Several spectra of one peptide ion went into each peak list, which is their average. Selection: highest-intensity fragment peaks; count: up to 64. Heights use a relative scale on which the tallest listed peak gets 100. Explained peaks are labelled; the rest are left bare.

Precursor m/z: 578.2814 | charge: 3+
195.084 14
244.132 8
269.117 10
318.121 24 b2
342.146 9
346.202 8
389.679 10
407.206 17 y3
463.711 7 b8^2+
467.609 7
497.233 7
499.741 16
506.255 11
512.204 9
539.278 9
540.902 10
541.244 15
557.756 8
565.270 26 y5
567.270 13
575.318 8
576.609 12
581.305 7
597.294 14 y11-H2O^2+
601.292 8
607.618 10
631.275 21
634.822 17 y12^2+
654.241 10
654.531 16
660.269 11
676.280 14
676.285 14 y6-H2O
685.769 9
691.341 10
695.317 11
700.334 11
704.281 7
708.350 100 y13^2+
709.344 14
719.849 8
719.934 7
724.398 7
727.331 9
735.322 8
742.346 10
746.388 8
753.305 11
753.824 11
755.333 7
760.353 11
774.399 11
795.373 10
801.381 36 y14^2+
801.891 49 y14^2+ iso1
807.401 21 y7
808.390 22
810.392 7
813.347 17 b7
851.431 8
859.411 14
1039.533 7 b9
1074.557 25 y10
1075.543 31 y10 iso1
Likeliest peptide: MWFGHPGILEGTMTR 0.99
Mods: none
Chemical formula: C78H117N21O20S2
Bond coverage: 9 of 14

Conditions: In terms of species, the sample is from Zea mays. For these spectra the fragmentation method was CID.